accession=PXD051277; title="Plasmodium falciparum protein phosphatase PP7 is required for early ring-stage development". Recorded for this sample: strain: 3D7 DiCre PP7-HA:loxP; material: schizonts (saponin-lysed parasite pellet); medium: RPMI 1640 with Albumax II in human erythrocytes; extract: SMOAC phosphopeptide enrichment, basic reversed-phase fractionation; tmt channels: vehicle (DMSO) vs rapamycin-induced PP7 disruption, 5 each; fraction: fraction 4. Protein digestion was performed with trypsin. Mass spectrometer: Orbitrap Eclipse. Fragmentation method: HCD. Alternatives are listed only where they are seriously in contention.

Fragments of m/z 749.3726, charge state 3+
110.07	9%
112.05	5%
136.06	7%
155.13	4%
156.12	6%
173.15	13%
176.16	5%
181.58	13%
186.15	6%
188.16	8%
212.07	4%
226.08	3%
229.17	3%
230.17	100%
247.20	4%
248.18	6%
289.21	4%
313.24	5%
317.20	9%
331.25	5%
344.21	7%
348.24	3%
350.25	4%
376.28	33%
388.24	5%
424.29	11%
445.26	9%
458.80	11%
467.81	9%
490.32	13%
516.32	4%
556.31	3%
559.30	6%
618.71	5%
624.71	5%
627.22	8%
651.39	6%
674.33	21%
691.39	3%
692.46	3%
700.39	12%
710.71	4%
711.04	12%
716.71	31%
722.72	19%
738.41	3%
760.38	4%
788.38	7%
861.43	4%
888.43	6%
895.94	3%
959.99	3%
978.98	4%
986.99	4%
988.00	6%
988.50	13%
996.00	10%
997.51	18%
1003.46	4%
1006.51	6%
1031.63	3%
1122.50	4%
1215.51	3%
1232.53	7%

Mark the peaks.
376.28: y1
424.29: y4++
317.20: b1
445.26: b2
559.30: b3
674.33: b4
788.38: b5
1003.46: b7
1232.53: b9
458.80: y5-H3PO4++
1031.63: y6-H3PO4
516.32: y6-H3PO4++
1215.51: b9-NH3
289.21: a1
760.38: a5
716.71: p-H3PO4+++
230.17: intact tag

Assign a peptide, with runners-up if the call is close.
- [TMT6plex]-SQNDNTNNDS[Phospho]GGK[TMT6plex]K[TMT6plex] (secure)

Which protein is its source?
Uncharacterized protein (PF3D7_1147300, Q8IHP7), residues 510 to 523.

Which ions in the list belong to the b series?
b1, b2, b3, b4, b5, b7 and b9.